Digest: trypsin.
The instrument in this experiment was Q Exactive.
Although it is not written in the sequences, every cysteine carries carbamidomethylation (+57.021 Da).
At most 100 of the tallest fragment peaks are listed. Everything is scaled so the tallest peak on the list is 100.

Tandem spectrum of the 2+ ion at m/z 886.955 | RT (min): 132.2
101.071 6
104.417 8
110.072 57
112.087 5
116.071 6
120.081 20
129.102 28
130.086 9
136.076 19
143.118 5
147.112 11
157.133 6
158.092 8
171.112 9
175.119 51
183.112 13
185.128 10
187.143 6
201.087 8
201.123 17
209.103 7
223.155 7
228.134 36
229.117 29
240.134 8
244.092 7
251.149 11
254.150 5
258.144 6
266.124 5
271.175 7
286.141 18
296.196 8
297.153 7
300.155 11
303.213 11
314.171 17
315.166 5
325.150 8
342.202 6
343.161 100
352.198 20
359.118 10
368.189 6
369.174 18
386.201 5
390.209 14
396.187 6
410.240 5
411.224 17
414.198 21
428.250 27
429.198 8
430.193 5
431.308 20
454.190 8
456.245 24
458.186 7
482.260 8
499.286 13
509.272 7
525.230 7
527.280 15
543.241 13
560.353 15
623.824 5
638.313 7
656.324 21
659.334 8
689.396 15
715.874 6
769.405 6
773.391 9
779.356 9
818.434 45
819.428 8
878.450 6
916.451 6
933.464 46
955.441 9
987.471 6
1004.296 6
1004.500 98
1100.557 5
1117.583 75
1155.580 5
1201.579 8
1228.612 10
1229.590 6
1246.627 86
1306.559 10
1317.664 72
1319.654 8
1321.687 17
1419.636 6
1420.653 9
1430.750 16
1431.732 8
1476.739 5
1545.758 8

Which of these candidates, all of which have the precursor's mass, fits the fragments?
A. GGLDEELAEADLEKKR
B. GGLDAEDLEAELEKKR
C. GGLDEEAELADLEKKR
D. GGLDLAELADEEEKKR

D

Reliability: 0.99
Labelled peaks:
  175.119 y1
  303.213 y2
  431.308 y3
  560.353 y4
  689.396 y5
  818.434 y6
  933.464 y7
  1004.500 y8
  1117.583 y9
  1246.627 y10
  1317.664 y11
  659.334 y11^2+
  1430.750 y12
  715.874 y12^2+
  773.391 y13^2+
  228.134 b3
  343.161 b4
  456.245 b5
  527.280 b6
  656.324 b7
  769.405 b8
  158.092 y1-NH3
  987.471 y8-NH3
  1100.557 y9-NH3
  1228.612 y10-H2O
  1229.590 y10-NH3
  325.150 b4-H2O
  509.272 b6-H2O
  638.313 b7-H2O
  315.166 a4
  428.250 a5
  499.286 a6
  143.118 int(GL-CO)
  157.133 int(LA-CO)
  171.112 int(GL)
  185.128 int(LA)
  201.087 int(AE)
  201.123 int(LD-CO)
  229.117 int(LD)
  240.134 int(EK-H2O)
  258.144 int(EK)
  286.141 int(GLD)
  300.155 int(DLA)
  314.171 int(LAE)
  342.202 int(LDL)
  429.198 int(DLAE)
  112.087 imm R-NH3
Looks chimeric with: GDADVLFVHDQVAEEK, charge 2, m/z 886.42; its peaks: y1 147.112, b3 244.092, b4 359.118, b5 458.186, y8 955.441, y10 1201.579